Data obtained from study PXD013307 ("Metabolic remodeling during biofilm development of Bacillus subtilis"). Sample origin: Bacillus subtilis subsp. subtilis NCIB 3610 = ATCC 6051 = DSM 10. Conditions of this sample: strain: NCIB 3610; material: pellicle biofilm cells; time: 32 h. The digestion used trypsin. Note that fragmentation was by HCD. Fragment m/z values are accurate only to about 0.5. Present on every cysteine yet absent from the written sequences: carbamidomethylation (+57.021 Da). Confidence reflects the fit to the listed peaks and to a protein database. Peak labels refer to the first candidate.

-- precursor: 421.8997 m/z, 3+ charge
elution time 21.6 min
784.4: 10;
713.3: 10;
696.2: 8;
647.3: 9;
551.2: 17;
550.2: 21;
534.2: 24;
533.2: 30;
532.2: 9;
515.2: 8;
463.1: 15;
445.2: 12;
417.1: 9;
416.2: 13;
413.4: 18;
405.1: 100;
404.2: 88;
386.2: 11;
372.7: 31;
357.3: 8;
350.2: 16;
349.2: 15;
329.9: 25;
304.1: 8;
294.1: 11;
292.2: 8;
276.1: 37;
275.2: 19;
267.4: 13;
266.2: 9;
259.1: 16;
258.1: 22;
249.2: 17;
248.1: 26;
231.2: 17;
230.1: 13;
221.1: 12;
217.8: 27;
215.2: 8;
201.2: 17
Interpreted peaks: 275.2 is y2, 550.2 is y4, 713.3 is y5, 357.3 is y5++, 784.4 is y6, 266.2 is b2, 276.1 is b5++, 258.1 is y2-NH3, 404.2 is y3-H2O, 405.1 is y3-NH3, 532.2 is y4-H2O, 463.1 is b4-NH3, 533.2 is y4-NH3 or b5-H2O
Sequence: QHTIAYQFKK
Match probability: 0.99
Modifications: none
Elemental formula: C59H90N16O15
Precursor error: +0.1 ppm
Matched intensity: 48%
Backbone bonds with an ion: 5 of 9
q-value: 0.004
Protein match: Protein LiaH (liaH, O32201)
Protein positions: 49-58
Order not shown by the fragments: Q1-H2, T3-I4, Q7-F8